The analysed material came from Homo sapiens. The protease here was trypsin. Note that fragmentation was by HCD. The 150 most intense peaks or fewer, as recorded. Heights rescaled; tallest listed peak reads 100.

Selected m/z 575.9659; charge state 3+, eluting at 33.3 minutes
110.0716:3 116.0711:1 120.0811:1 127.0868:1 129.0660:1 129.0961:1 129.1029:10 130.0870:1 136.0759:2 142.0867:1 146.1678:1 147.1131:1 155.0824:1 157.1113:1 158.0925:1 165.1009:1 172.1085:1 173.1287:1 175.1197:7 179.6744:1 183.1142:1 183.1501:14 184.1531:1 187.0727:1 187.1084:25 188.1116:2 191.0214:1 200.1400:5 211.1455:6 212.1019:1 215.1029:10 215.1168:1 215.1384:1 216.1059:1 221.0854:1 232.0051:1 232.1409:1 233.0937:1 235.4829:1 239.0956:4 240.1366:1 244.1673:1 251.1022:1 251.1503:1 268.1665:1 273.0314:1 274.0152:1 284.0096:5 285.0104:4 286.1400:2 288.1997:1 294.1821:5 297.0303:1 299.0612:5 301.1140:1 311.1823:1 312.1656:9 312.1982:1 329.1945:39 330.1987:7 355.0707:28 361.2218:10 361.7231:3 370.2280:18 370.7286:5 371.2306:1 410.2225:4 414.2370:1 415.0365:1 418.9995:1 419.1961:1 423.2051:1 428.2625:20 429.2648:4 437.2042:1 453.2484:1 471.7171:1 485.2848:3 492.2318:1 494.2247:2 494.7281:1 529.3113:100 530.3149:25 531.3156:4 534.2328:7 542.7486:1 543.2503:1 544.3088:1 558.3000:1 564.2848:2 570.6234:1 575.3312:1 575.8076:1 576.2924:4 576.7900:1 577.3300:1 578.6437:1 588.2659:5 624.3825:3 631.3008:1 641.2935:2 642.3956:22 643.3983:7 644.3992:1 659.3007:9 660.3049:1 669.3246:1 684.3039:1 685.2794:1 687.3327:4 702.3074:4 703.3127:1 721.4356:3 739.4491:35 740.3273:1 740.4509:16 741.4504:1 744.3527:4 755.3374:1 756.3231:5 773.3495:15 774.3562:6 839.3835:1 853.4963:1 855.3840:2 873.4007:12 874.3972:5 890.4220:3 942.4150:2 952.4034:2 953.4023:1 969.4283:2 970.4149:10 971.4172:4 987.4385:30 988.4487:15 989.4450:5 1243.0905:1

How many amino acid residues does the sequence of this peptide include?
Its length is 17 residues.

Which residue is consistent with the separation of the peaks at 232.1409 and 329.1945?
The difference is 97.0536, which corresponds to proline (P), residue mass 97.0528.

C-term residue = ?
Residue: arginine (R).

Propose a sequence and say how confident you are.
DVAKGSEGENPLTVPGR
Estimated confidence: firm

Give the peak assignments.
| m/z | ion |
|---|---|
| 127.0868 | internal-PG-CO |
| 155.0824 | internal-PG |
| 158.0925 | y1-NH3 |
| 165.1009 | y3²⁺ |
| 175.1197 | y1 |
| 183.1501 | internal-PL-CO |
| 184.1531 | internal-PL-CO+i |
| 187.0727 | internal-EG |
| 187.1084 | a2 |
| 188.1116 | a2+i |
| 200.1400 | internal-AK |
| 211.1455 | internal-PL |
| 212.1019 | internal-NP |
| 215.1029 | b2 |
| 215.1168 | y2-NH3 |
| 215.1384 | internal-LT |
| 216.1059 | b2+i |
| 232.1409 | y2 |
| 286.1400 | b3 |
| 301.1140 | internal-GEN |
| 311.1823 | y3-H2O |
| 312.1656 | y3-NH3 |
| 329.1945 | y3 |
| 330.1987 | y3+i |
| 361.2218 | y7-H2O²⁺ |
| 361.7231 | y7-H2O²⁺+i |
| 370.2280 | y7²⁺ |
| 370.7286 | y7²⁺+i |
| 371.2306 | y7²⁺+2i |
| 414.2370 | b4 |
| 428.2625 | y4 |
| 429.2648 | y4+i |
| 437.2042 | b9²⁺ |
| 453.2484 | b5-H2O |
| 494.2247 | b10²⁺ |
| 494.7281 | b10²⁺+i |
| 529.3113 | y5 |
| 530.3149 | y5+i |
| 531.3156 | y5+2i |
| 534.2328 | b11-NH3²⁺ |
| 542.7486 | b11²⁺ |
| 543.2503 | b11²⁺+i |
| 624.3825 | y6-H2O |
| 642.3956 | y6 |
| 643.3983 | y6+i |
| 644.3992 | y6+2i |
| 669.3246 | b7-H2O |
| 687.3327 | b7 |
| 721.4356 | y7-H2O |
| 739.4491 | y7 |
| 740.4509 | y7+i |
| 741.4504 | y7+2i |
| 744.3527 | b8 |
| 853.4963 | y8 |
| 855.3840 | b9-H2O |
| 873.4007 | b9 |
| 874.3972 | b9+i |
| 969.4283 | b10-H2O |
| 970.4149 | b10-NH3 |
| 971.4172 | b10-NH3+i |
| 987.4385 | b10 |
| 988.4487 | b10+i |
| 989.4450 | b10+2i |

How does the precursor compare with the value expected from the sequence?
We calculate m/z 575.9637, so the error is +3.8 ppm.

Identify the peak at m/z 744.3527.
The m/z 744.3527 peak is b8, meaning the first 8 residues (DVAKGSEG), charge 1+.

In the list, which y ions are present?
y1, y2, y3, y4, y5, y6, y7 and y8.